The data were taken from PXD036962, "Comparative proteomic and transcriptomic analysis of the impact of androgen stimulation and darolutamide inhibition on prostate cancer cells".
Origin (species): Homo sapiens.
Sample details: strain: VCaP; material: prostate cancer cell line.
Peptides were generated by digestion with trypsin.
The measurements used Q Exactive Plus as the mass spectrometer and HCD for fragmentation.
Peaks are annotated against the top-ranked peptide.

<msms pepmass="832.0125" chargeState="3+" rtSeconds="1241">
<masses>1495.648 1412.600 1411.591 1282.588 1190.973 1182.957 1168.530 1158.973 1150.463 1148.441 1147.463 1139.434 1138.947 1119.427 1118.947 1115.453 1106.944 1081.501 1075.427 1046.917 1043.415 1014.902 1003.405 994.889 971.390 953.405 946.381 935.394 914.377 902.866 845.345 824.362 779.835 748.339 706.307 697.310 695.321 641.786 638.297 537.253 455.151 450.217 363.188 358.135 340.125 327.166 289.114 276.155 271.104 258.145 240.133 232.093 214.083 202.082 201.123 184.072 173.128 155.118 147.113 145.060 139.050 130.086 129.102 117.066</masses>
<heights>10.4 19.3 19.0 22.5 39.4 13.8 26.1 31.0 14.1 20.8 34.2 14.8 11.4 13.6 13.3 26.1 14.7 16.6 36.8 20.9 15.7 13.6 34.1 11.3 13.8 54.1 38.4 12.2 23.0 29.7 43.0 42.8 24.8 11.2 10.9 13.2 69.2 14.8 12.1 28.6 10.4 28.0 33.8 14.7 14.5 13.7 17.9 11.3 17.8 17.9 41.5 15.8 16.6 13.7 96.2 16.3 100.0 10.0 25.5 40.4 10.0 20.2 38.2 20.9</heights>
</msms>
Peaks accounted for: [(117.07, "int SG-CO"), (129.10, "y1-H2O"), (130.09, "y1-NH3"), (145.06, "int SG"), (147.11, "y1"), (173.13, "a2"), (184.07, "int SN-H2O"), (201.12, "b2"), (202.08, "int SN"), (214.08, "int SGS-H2O"), (232.09, "int SGS"), (240.13, "b3-H2O"), (258.15, "b3"), (271.10, "int SNS-H2O"), (276.16, "y2"), (289.11, "int SNS"), (327.17, "b4-H2O"), (363.19, "y3"), (450.22, "y4"), (537.25, "y5"), (638.30, "y6"), (641.79, "y12^2"), (695.32, "y7"), (697.31, "y13-H2O^2"), (706.31, "y13^2"), (779.84, "y14^2"), (824.36, "y8"), (845.35, "y15^2"), (902.87, "y16^2"), (914.38, "y17-CH4SO^2"), (935.39, "y9-H2O"), (946.38, "y17^2"), (953.41, "y9"), (994.89, "y18-NH3^2"), (1003.41, "y18^2"), (1046.92, "y19^2"), (1075.43, "y20^2"), (1081.50, "y10"), (1115.45, "y22-CH4SO^2"), (1118.95, "y21^2"), (1138.95, "y22-NH3^2"), (1147.46, "y22^2"), (1158.97, "y23-CH4SO^2"), (1168.53, "y11"), (1190.97, "y23^2"), (1282.59, "y12")]
Rank 1: ISGSGSNSDMM[Oxidation]ENSKEEGTSSSEK (medium); ISGSGSNSDM[Oxidation]MENSKEEGTSSSEK (very low)
The doubt is over which residue is modified.
From protein: Transcriptional regulator ATRX (ATRX, P46100)
Residues: 47-70
Species: Homo sapiens
Measured neutral mass: 2493.016 Da